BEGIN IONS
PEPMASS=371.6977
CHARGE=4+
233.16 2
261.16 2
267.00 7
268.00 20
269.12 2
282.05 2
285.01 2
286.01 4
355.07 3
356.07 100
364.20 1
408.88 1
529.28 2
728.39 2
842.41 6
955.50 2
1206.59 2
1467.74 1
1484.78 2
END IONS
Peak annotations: 364.20 (y6^2+); 842.41 (y7 +D); 955.50 (y8 +L); 261.16 (b2 +IF); 529.28 (b5 +PGN); 1206.59 (y11-NH3); 233.16 (a2)
Likeliest peptide: IFPGNLDNNSHKK
Reliability: 90%
Modifications: none | Calculated mass: 1482.7579 Da | Share of listed intensity explained: 11% | Bonds covered: 4 of 12 | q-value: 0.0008 | Neutral mass: 1482.762 Da | Order not shown by the fragments: I1-F2, P3-N5, N8-K13

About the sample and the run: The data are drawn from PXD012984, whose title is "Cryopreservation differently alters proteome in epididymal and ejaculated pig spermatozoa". Organism: Sus scrofa domesticus. The protease used was trypsin. Acquisition instrument: TripleTOF 5600.